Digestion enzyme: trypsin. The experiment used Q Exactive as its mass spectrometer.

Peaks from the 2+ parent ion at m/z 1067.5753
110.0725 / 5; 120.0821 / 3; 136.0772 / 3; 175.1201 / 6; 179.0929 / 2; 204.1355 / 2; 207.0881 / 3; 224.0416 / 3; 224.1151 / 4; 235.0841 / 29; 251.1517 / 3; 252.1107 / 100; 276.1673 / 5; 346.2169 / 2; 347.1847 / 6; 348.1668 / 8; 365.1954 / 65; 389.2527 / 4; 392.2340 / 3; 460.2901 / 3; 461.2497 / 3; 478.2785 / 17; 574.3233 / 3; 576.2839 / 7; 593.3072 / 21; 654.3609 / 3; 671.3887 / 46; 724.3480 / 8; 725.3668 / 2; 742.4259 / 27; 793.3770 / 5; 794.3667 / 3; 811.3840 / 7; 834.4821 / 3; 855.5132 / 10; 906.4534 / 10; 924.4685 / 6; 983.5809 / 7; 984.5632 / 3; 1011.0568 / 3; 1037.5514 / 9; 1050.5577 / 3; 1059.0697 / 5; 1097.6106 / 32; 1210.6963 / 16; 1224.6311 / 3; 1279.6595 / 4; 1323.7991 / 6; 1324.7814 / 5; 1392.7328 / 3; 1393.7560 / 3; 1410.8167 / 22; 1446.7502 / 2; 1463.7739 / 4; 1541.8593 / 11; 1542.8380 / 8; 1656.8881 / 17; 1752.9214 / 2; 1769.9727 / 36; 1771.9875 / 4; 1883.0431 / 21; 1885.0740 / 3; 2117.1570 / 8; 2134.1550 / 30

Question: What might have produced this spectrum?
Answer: NHLLDMSLLNQLAPNALTR, 0.99

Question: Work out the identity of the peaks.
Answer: 110.0725 = immonium H; 175.1201 = y1; 224.1151 = a2; 235.0841 = b2-NH3; 251.1517 = int HL; 252.1107 = b2; 276.1673 = y2; 347.1847 = b3-H2O; 348.1668 = b3-NH3; 365.1954 = b3; 389.2527 = y3; 460.2901 = y4; 461.2497 = b4-NH3; 478.2785 = b4; 576.2839 = b5-NH3; 593.3072 = b5; 654.3609 = y6-NH3; 671.3887 = y6; 724.3480 = b6; 742.4259 = y7; 793.3770 = b7-H2O; 811.3840 = b7; 855.5132 = y8; 906.4534 = b8-H2O; 924.4685 = b8; 983.5809 = y9; 1037.5514 = b9; 1059.0697 = precursor-NH3^2; 1097.6106 = y10; 1210.6963 = y11; 1279.6595 = b11; 1323.7991 = y12; 1392.7328 = b12; 1410.8167 = y13; 1446.7502 = b13-NH3; 1463.7739 = b13; 1541.8593 = y14; 1542.8380 = b14-H2O; 1656.8881 = y15; 1752.9214 = y16-NH3; 1769.9727 = y16; 1883.0431 = y17; 2134.1550 = precursor

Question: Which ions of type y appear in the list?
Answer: y1, y2, y3, y4, y6, y7, y8, y9, y10, y11, y12, y13, y14, y15, y16 and y17.

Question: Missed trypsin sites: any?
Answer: Missed cleavages: none.